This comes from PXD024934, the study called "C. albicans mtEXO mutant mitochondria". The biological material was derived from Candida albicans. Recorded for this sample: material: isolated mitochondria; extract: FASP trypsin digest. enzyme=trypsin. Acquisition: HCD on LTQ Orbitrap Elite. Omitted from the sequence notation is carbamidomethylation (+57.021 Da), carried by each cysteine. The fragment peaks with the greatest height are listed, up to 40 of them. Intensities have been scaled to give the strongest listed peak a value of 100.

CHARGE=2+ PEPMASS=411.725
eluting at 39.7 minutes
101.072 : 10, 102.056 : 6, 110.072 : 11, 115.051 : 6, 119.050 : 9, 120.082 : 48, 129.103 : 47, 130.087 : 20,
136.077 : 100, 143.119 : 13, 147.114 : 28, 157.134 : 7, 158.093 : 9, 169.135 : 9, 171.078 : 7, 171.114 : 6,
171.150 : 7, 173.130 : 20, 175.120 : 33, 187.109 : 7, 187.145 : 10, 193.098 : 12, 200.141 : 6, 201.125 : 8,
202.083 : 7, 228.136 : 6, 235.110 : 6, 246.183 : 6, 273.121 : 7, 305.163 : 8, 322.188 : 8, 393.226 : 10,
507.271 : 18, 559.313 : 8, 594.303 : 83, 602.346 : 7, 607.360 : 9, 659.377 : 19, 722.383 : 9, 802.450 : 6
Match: YGLENVK 99%
Chemical formula: C37H59N9O12; Monoisotopic mass: 821.4283 Da; Intensity explained: 38%; Bonds covered: 4 of 6; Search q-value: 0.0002; Source protein: Alanine--tRNA ligase (ALA1, Q5A8K2); Residues: 511-517; Neutral mass: 821.435 Da; Order not shown by the fragments: L3-N5
Labelled peaks: {"y(1)": 147.114, "y(2)": 246.183, "y(5)": 602.346, "y(6)": 659.377, "y(1)-H2O": 129.103, "y(1)-NH3": 130.087, "a(2)": 193.098, "Imm-E": 102.056, "Imm-Y": 136.077}